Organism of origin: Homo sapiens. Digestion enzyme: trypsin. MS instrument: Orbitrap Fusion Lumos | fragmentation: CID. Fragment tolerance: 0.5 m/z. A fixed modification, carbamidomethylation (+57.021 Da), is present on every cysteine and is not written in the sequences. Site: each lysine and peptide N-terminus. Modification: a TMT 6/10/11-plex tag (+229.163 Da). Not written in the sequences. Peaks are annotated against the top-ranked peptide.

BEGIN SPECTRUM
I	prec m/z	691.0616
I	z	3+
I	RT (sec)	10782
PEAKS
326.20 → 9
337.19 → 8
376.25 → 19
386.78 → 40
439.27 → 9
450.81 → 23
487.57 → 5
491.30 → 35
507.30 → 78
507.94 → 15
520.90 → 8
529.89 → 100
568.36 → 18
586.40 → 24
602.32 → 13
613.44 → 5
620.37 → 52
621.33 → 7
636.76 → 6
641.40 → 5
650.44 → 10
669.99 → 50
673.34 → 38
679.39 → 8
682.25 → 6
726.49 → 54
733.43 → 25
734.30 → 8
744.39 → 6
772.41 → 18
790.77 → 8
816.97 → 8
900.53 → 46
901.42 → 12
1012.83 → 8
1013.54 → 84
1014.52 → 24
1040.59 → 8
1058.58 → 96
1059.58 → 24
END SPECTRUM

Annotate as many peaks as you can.
| m/z | ion |
|---|---|
| 376.25 | y1 |
| 491.30 | y2 |
| 620.37 | y3 |
| 733.43 | y4 |
| 1058.58 | y7 |
| 529.89 | y7++ |
| 586.40 | y8++ |
| 650.44 | y9++ |
| 602.32 | b4 |
| 673.34 | b5 |
| 337.19 | b5++ |
| 772.41 | b6 |
| 386.78 | b6++ |
| 900.53 | b7 |
| 450.81 | b7++ |
| 1013.54 | b8 |
| 507.30 | b8++ |
| 613.44 | b10++ |
| 669.99 | b11++ |
| 726.49 | b12++ |
| 1040.59 | y7-H2O |
| 520.90 | y7-H2O++ |
| 641.40 | y9-H2O++ |
| 744.39 | a6 |
| 621.33 | y3 isotope |
| 734.30 | y4 isotope |
| 901.42 | b7 isotope |
| 1014.52 | b8 isotope |
| 1059.58 | y7 isotope |

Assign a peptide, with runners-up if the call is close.
  EGSVAVQIPDLLEDK | 99%

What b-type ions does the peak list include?
b4, b5, b6, b7, b8, b10, b11 and b12.